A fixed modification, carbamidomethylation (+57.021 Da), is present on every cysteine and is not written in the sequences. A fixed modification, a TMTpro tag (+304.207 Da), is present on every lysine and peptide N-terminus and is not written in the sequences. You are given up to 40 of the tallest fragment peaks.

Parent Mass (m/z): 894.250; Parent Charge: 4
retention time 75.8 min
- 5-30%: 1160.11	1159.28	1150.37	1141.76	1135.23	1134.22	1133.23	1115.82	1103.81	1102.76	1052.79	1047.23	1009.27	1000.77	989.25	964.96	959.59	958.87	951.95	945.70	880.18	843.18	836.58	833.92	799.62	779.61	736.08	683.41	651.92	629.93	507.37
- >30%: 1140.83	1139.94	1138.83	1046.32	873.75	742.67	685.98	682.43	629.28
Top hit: KFEEDIINSMSNSPATSKPPVTLR
Certainty: almost certain, 99%
Alternative assignments: -
Modifications: only the fixed ones
Theoretical neutral mass: 3572.9694 Da
Matched intensity: 49%
Backbone bonds with an ion: 13 of 23
Protein match: Poly(rC)-binding protein 3 (PCBP3, P57721)
Protein's organism: Homo sapiens
Order not fixed by the main ion series: K1-E3, E4-D5, P14-A15, T16-K18, P19-L23
Peak identities:
507.37 → b3^2
629.28 → b5^2
651.92 → y9^2
682.43 → y6
683.41 → y6 iso1
685.98 → b6^2
742.67 → b7^2
779.61 → y12^2
799.62 → b8^2
836.58 → y13^2
843.18 → b9^2
880.18 → y14^2
945.70 → y15^2
951.95 → b11^2
964.96 → b18^3
989.25 → y16^2
1009.27 → b12^2
1046.32 → y17^2
1052.79 → b13^2
1102.76 → y18^2
1134.22 → b23^3
1150.37 → y19-H2O^2
1159.28 → y19^2

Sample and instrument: Organism(s): Homo sapiens. Experimental condition: material: retina (macular punch inferior to fovea); mixed in multiplex: post-mortem interval 12 h and 18 h, 7 donors; fraction: high pH fraction 32% acetonitrile. Enzyme used for proteolysis: trypsin. Mass spectrometer Orbitrap Eclipse, fragmentation CID. Fragment tolerance: 0.5 m/z.